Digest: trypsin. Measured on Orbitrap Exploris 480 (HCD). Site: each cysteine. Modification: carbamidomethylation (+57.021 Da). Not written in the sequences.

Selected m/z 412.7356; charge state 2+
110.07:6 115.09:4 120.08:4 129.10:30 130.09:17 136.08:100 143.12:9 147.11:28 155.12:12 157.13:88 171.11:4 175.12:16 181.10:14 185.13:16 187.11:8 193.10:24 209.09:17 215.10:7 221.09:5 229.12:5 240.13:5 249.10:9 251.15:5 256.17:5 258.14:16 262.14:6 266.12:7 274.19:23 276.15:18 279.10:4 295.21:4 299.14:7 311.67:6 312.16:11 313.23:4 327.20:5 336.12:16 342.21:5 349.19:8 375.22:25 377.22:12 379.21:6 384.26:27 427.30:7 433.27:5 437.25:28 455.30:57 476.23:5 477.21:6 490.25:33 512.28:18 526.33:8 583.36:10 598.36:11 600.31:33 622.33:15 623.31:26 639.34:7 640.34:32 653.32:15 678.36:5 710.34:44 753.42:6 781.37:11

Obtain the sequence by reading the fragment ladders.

Charge 2+ and m/z 412.7356 put the neutral mass of the precursor at 823.457 Da.

y series, C-terminal residue first, counted from water plus a proton (19.018):
y1 147.11: +128.09 = K
y2 262.14: +115.03 = D
y3 375.22: +113.08 = L/I
y4 512.28: +137.06 = H
y5 640.34: +128.06 = Q
y6 753.42: +113.08 = L/I
Remaining mass between the last y ion and MH+: 71.04 = A

b ladder from the N-terminus, baseline proton = 1.007:
b2 185.13: +184.12 = a gap (could be A + L/I, in either order)
b ion 678.36: +493.23 = a gap, left open
Last b -> MH+ - H2O (whole peptide): 128.09 = K

The peptide in the match is AIQHLDK, at 823.455 Da by calculation. These steps cannot tell L from I.

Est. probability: 99%
Assigned peaks:
* 157.13 = a2
* 640.34 = y5
* 129.10 = y1-H2O
* 147.11 = y1
* 623.31 = y5-NH3
* 375.22 = y3
* 512.28 = y4
* 130.09 = y1-NH3
* 185.13 = b2
* 622.33 = y5-H2O
* 377.22 = y6++
* 312.16 = y5-NH3++
* 262.14 = y2
* 110.07 = imm. H
* 311.67 = y5-H2O++
* 379.21 = IQH internal
* 753.42 = y6
* 678.36 = b6